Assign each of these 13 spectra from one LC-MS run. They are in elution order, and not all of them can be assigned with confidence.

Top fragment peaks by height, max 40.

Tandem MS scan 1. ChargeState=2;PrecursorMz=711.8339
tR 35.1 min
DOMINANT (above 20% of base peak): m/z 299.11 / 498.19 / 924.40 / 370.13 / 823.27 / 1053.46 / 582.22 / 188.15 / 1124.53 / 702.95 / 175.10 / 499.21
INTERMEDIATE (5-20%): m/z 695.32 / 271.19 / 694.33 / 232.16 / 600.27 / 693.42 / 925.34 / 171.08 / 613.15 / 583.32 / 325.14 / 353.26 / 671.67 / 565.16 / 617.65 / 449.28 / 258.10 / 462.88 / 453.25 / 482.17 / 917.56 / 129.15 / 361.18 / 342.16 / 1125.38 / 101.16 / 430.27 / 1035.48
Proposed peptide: (+26)-SGQAETLPDHEGR
Certainty: 90%
Also possible: none
Modified residues: an acetaldehyde adduct on the N-terminus
Error: -0.2 ppm
Order not fixed by the main ion series: S1-G2, L7-P8
Explained peaks: b2 171.08, y1 175.10, y2 232.16, a3 271.19, b3 299.11, a4 342.16, b4-NH3 353.26, y3 361.18, b4 370.13, y8^2 462.88, b5-NH3 482.17, y4 498.19, b5 499.21, b6-H2O 582.22, b6-H2O iso1 583.32, b6 600.27, y5 613.15, b7-H2O 695.32, parent-H2O^2 702.95, y7 823.27, y8 924.40, y9-H2O 1035.48, y9 1053.46, y10 1124.53, y10 iso1 1125.38

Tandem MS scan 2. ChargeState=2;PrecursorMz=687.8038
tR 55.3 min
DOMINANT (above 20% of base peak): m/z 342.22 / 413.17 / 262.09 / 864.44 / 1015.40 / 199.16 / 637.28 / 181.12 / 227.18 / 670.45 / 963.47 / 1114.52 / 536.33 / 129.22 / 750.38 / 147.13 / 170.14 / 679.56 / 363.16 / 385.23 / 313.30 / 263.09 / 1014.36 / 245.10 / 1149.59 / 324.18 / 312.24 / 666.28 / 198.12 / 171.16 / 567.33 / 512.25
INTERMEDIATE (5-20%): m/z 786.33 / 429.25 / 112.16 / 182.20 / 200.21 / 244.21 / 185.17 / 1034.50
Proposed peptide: NM(ox)VTQW(diox)GFSEK
Certainty: 30%
Also possible: none of these (confidence 70%)
Explained peaks: y1-H2O 129.22, y1 147.13, b2-H2O 244.21, b2-NH3 245.10, b2 262.09, y3 363.16, y5 567.33, y8 1014.36

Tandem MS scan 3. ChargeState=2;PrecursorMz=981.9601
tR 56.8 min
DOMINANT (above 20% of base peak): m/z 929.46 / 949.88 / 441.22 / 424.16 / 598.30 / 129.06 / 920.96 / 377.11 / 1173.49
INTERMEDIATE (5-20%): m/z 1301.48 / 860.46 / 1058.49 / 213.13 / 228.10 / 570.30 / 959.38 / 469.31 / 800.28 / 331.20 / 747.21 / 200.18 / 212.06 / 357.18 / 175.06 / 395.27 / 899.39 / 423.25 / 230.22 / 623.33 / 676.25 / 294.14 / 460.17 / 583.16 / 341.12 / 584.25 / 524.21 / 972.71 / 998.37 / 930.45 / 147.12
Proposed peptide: KLNIEPNDFN(-nh3)GDVETM(ox)K
Certainty: 20%
Also possible: KLNIEPN(-nh3)DFNGDVETM(ox)K (confidence 20%); none of these (confidence 60%)
Explained peaks for the leading candidate: y1-H2O 129.06, y1 147.12, y2 294.14, y3-H2O 377.11, y3 395.27, a4 441.22, b4 469.31, y4 524.21, a5 570.30, b5 598.30, y5 623.33

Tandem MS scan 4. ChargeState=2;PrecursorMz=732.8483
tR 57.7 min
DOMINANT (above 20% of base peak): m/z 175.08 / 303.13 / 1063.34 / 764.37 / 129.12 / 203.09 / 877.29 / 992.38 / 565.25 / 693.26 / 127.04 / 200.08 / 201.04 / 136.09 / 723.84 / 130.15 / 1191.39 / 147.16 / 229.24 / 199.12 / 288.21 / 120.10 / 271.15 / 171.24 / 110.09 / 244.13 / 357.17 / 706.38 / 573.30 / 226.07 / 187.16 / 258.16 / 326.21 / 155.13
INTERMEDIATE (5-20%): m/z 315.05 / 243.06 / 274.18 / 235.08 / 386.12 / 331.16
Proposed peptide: AMAGAADIAQFN(deam)GAR
Certainty: 99%
Also possible: none
Modified residues: deamidation on N12
Error: -0.5 ppm
Order not fixed by the main ion series: A1-M2, F11-N12, G13-R15
Explained peaks: immonium F 120.10, y1 or a2 175.08, b2 203.09, b3 274.18, y3 303.13, b4 331.16, y5 565.25, y6 693.26, parent-H2O^2 723.84, y7 764.37, y8 877.29, y9 992.38, y10 1063.34, y12 1191.39

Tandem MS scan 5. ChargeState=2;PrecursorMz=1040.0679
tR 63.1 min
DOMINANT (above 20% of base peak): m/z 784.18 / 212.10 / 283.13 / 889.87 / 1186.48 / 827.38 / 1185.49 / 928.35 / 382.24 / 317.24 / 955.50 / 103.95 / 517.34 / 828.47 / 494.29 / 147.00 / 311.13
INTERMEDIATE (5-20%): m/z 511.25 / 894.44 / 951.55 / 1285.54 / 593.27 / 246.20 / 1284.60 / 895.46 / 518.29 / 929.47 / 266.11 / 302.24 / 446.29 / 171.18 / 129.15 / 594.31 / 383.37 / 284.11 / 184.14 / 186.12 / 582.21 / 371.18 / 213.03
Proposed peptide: GLMPNPK(cam)VGTVTPNVAEAVK
Certainty: 70%
Also possible: none of these (confidence 30%)
Explained peaks: immonium M 103.95, y1-H2O 129.15, y1 147.00, b2 171.18, y2 246.20, b3 302.24, y3 317.24, a4 371.18, y4 446.29, y5 517.34, a6 582.21, b6-NH3 or y12^2 593.27, y15^2 784.18, y8 827.38, y8 iso1 828.47, y17^2 889.87, b8 894.44, y9 928.35, y9 iso1 929.47, b9 951.55, y12 1185.49, y13 1284.60

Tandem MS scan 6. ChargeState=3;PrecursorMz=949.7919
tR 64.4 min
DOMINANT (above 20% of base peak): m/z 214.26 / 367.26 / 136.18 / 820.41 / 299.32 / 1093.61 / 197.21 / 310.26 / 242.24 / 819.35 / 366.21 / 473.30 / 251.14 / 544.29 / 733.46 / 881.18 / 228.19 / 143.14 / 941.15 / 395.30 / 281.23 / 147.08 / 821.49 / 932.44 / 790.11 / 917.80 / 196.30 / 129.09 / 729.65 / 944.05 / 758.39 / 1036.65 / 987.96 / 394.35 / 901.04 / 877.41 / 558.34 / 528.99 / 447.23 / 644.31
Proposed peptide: QIGIYSPN(deam)GQQYTPQDREQVAYYK
Certainty: 30%
Also possible: QIGIYSPNGQQYTPQ(deam)DREQVAYYK (confidence 15%); QIGIYSPNGQQ(deam)YTPQDREQVAYYK (confidence 15%); QIGIYSPNGQ(deam)QYTPQDREQVAYYK (confidence 10%); none of these (confidence 30%)
Explained peaks for the leading candidate: y1-H2O 129.09, immonium Y 136.18, y1 147.08, a2 214.26, b2 242.24, b3-H2O 281.23, b3 299.32, y2 310.26, b4-H2O 394.35, b4-NH3 395.30, y3 473.30, y8^2 528.99, y4 544.29, b5-NH3 558.34, b6-H2O 644.31, y18^3 729.65, y19^3 758.39, parent-H2O^3 944.05, y16^2 987.96, y18^2 1093.61

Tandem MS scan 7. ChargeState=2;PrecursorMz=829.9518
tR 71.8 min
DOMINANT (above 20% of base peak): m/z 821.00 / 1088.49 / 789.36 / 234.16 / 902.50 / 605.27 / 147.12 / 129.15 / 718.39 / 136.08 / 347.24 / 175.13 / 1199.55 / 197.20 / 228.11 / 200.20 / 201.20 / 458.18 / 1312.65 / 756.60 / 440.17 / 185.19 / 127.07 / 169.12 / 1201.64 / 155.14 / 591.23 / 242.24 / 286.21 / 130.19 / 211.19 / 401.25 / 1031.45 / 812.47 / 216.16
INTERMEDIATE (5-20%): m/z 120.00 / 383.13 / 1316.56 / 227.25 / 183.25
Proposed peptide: no reliable match

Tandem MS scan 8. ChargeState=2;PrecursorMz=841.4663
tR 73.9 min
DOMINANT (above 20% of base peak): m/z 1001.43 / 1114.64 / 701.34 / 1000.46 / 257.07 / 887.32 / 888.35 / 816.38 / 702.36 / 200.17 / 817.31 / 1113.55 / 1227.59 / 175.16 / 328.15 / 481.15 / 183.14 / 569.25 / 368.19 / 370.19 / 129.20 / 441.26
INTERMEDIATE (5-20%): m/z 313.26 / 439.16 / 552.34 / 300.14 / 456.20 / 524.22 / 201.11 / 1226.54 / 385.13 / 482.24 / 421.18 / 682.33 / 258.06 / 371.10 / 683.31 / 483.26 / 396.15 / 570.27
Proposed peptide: AQGAQLILAN(deam)GLNLER
Certainty: 90%
Also possible: AQGAQLILANGLN(deam)LER (confidence 5%)
Modified residues: deamidation on N10
Error: +1.3 ppm
Order not fixed by the main ion series: A1-Q2, G11-E15
Explained peaks for the leading candidate: y1 175.16, b2-NH3 183.14, b2 200.17, b3 257.07, a4 300.14, b4 328.15, b5-NH3 439.16, b5 456.20, b6-NH3 552.34, b6 569.25, b6 iso1 570.27, b7 682.33, y6 701.34, y7 816.38, y8 887.32, y9 1000.46, y10 1113.55, y11 1226.54

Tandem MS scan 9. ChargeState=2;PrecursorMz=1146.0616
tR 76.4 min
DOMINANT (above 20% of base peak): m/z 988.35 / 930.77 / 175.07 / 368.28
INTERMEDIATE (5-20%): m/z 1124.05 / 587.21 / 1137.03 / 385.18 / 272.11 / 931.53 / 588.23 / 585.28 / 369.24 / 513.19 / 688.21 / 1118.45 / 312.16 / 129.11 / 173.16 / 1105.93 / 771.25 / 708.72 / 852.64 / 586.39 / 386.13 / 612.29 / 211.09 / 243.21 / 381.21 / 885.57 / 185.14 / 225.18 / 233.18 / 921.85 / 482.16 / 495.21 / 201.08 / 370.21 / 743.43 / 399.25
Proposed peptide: TVDDRPYGGGPGMLMMVQPLR isolated at M+1
Certainty: 99%
Also possible: none
Modified residues: none
Order not fixed by the main ion series: T1-V2, P6-G12, M13-M15, P19-L20
Explained peaks: a2 173.16, y1 175.07, b2 201.08, y3-NH3 368.28, y3 385.18, y4-H2O 495.21, y4 513.19, b5 587.21, y5 612.29, y6 743.43, y17^2 930.77, y18^2 988.35, y9 1118.45

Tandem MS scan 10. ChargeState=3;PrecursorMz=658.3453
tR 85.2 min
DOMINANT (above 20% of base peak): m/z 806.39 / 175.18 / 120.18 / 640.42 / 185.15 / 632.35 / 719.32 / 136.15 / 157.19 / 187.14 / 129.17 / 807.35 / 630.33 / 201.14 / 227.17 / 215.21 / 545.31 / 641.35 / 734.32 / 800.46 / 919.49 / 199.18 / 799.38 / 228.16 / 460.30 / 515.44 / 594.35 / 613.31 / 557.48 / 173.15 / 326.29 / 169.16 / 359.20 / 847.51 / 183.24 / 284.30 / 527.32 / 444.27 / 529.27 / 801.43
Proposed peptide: AIVQ(deam)LEDGVQISSGDTLAR
Certainty: 45%
Also possible: AIVQLEDGVQ(deam)ISSGDTLAR (confidence 40%); AIVQLEDGVQISSGDTLAR isolated at M+1 (confidence 10%)
Explained peaks for the leading candidate: a2 or y1-H2O 157.19, y1 175.18, b2 185.15, b3 284.30, y3 359.20, y4 460.30, y6 632.35, y7 719.32, y8 806.39, y8 iso1 807.35, y9 919.49

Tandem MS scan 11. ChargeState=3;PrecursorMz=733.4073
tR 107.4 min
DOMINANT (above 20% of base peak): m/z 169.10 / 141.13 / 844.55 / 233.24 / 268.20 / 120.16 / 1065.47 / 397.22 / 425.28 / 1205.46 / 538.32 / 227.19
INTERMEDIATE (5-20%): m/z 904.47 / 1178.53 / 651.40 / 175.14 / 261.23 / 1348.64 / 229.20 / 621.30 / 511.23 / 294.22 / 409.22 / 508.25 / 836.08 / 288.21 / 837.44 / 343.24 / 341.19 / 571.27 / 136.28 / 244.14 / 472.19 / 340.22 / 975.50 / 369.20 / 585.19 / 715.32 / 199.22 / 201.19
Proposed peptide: (+26)-AAVENPELGLINNWLLHIR
Certainty: 85%
Also possible: none of these (confidence 15%)
Modified residues: an acetaldehyde adduct on the N-terminus
Error: -0.3 ppm
Order not fixed by the main ion series: A1-A2, P6-L8, G9-L10
Explained peaks: a2 141.13, b2 169.10, y1 175.14, b4^2 199.22, b3 268.20, y2 288.21, a4 or b7^2 369.20, b4 397.22, y3 425.28, b5 511.23, y4 538.32, y5 651.40, y6 837.44, y14^2 844.55, y8 1065.47, y9 1178.53, y11 1348.64

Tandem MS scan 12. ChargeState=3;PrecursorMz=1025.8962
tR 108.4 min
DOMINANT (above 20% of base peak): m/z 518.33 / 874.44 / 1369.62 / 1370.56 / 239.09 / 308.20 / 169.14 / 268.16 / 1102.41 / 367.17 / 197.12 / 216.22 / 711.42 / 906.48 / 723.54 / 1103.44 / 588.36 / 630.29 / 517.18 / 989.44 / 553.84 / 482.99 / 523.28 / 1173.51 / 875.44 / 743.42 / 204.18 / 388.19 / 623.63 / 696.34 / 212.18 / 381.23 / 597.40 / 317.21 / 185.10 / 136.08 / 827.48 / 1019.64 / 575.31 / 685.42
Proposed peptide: SQPPLPAVC(cam)TQAASALLPVAIDYPAALALR isolated at M+1
Certainty: 90%
Also possible: none
Modified residues: carbamidomethylation on C9
Order not fixed by the main ion series: S1-Q2, P3-L5, P6-L17, P18-V19, P24-R30
Explained peaks: immonium Y 136.08, b2 216.22, b5 523.28, y13^2 685.42, y7 711.42, y8 874.44, y8 iso1 875.44, y9 989.44, parent-H2O^3 1019.64, y10 1102.41, y10 iso1 1103.44, y11 1173.51, y13 1369.62, y13 iso1 1370.56

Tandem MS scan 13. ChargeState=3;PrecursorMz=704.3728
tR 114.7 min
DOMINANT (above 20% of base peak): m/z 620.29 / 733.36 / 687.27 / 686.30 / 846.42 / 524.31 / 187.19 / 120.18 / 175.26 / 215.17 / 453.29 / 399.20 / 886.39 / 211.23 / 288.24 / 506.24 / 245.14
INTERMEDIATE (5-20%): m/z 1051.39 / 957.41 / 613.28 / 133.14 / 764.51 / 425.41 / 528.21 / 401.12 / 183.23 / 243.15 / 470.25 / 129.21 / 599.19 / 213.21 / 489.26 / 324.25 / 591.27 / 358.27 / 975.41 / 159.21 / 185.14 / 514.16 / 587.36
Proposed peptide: LTPLLEAPDADELLNW(diox)LR
Certainty: 90%
Also possible: none
Modified residues: dioxidation on W16
Error: +0.9 ppm
Order not fixed by the main ion series: L1-T2, P3-L4, L5-A7, P8-D11
Explained peaks: y1 175.26, a2 187.19, b2 215.17, y2 288.24, b4 425.41, y3-NH3 489.26, y3 506.24, y4 620.29, y11^2 687.27, y5 733.36, y6 846.42, y7 975.41

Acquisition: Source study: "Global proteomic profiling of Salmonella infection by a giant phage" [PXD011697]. Organism: Salmonella phage SPN3US. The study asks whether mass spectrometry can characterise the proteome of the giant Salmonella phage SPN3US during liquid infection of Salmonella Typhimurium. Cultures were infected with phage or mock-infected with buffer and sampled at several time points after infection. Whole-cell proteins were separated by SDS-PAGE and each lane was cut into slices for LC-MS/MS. Conditions of this sample: material: cells; medium: M9CA medium with glucose. The enzyme used for digestion was trypsin. Acquired on Orbitrap Fusion Lumos. MS2 resolution: low (0.5 m/z tolerance).